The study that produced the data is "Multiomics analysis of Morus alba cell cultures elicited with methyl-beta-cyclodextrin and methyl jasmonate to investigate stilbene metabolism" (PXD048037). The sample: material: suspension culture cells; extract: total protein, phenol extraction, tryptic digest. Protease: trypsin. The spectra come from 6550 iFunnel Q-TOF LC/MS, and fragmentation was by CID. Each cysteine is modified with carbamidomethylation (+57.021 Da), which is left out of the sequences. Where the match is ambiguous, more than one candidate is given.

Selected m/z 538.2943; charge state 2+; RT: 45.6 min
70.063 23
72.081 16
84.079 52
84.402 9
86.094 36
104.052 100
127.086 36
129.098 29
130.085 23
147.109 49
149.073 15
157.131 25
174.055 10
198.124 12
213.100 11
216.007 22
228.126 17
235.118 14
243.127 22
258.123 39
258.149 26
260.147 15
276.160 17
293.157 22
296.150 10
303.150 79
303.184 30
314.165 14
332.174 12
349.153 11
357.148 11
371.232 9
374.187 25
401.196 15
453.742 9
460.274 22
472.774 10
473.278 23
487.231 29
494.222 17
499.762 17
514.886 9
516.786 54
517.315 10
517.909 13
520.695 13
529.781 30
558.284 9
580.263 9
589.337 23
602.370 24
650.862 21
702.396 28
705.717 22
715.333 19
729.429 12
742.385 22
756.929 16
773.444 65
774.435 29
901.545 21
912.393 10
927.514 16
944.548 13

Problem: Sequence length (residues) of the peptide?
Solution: Residues: 9.

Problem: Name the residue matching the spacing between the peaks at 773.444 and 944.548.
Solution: Gap: 171.104 | Match: lysine (K) with carbamylation | Residue mass: 171.101

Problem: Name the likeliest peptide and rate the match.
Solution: MK[Carbamyl]ALEIAEK
Estimated confidence: 90%
Competing matches: none

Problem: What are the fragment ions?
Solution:
y2	276.160
y4	460.274
y6	702.396
y7	773.444
y8	944.548
y8++	472.774
b2	303.150
b3	374.187
y1-NH3	130.085
y2-H2O	258.149
y8-NH3	927.514
p-NH3++	529.781
imm. L/I	86.094
imm. M	104.052

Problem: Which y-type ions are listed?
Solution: y2, y4, y6, y7 and y8.

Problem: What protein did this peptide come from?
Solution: 2,3-bisphosphoglycerate-independent phosphoglycerate mutase (L484_022764, W9SCE4, Morus notabilis), residues 401 to 409.